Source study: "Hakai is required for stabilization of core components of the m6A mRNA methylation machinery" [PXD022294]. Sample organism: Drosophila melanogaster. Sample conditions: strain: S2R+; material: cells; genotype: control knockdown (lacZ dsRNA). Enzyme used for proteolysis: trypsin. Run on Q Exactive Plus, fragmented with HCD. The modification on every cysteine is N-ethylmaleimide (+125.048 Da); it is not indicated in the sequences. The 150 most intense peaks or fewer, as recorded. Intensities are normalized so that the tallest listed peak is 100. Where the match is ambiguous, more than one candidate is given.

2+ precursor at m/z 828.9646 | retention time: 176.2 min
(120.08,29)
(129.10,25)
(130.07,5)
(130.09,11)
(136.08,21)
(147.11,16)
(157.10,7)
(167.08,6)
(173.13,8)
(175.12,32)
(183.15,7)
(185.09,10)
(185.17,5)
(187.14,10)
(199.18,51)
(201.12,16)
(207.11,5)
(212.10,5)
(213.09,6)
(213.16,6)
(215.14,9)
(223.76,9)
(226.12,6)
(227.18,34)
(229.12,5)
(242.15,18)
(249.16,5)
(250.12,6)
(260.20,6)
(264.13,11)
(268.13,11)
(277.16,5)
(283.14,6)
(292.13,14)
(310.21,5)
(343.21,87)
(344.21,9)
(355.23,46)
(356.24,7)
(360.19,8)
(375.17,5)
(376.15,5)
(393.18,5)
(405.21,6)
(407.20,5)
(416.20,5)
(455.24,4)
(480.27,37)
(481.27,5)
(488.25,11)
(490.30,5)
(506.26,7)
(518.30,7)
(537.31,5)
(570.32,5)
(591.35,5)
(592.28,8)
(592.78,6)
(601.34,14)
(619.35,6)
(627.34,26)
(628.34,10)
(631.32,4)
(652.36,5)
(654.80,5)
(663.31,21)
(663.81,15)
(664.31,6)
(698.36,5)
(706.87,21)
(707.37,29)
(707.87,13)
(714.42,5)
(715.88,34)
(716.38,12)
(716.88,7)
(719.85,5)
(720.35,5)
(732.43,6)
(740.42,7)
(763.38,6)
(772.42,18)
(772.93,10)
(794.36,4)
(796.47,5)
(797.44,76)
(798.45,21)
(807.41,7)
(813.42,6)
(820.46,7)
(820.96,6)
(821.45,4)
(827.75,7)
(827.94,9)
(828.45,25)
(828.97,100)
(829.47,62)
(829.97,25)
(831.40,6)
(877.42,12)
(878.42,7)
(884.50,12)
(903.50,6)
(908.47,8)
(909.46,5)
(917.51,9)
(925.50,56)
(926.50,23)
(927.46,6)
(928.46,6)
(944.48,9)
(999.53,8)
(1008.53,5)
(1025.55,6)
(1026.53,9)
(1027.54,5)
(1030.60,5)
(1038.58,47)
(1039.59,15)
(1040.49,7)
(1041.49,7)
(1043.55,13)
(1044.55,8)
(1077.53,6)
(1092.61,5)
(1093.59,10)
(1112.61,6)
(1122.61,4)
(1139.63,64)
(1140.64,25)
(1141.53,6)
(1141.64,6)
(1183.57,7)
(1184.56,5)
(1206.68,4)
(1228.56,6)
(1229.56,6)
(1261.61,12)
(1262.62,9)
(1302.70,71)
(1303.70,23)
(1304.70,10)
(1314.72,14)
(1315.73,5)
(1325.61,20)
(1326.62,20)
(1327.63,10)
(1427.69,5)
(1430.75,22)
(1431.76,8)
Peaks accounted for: 120.08 immonium F, 136.08 immonium Y, 175.12 y(1), 187.14 int TL-CO, 199.18 a(2), 215.14 int TL, 227.18 b(2), 242.15 int LQ, 264.13 int QY-CO, 292.13 int QY, 343.21 y(3), 344.21 y(3) iso1, 355.23 b(3), 356.24 b(3) iso1, 375.17 int QYT-H2O, 393.18 int QYT, 405.21 int LQY, 455.24 int GLFH, 480.27 y(4), 481.27 y(4) iso1, 490.30 a(4), 506.26 int LQYT, 518.30 b(4), 570.32 y(10)^2+, 591.35 a(5), 601.34 b(5)-H2O, 619.35 b(5), 627.34 y(5), 628.34 y(5) iso1, 706.87 y(12)-H2O^2+, 707.37 y(12)-NH3^2+, 707.87 y(12)-NH3^2+ iso1, 714.42 b(6)-H2O, 715.88 y(12)^2+, 716.38 y(12)^2+ iso1, 716.88 y(12)^2+ iso2, 732.43 b(6), 740.42 y(6), 772.42 y(13)^2+, 772.93 y(13)^2+ iso1, 797.44 y(7), 798.45 y(7) iso1, 820.46 p-NH3^2+, 820.96 p-NH3^2+ iso1, 821.45 p-NH3^2+ iso2, 828.97 p^2+, 829.47 p^2+ iso1, 829.97 p^2+ iso2, 908.47 y(8)-NH3, 917.51 b(8), 925.50 y(8), 926.50 y(8) iso1, 1030.60 b(9), 1038.58 y(9), 1039.59 y(9) iso1, 1122.61 y(10)-NH3, 1139.63 y(10), 1140.64 y(10) iso1, 1141.64 y(10) iso2, 1302.70 y(11), 1303.70 y(11) iso1, 1304.70 y(11) iso2, 1314.72 b(11), 1315.73 b(11) iso1, 1430.75 y(12), 1431.76 y(12) iso1
Candidates:
1) ILQYTLQGLFHPAR [very high]
Modified residues: none
Share of listed intensity explained: 68%
Cleavages seen: 12 of 13
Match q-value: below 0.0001
Source protein: Splicing factor 3B subunit 1 (Sf3b1, Q9VPR5)
Location: 1282-1295
Observed mass: 1655.915 Da
Order not shown by the fragments: P12-A13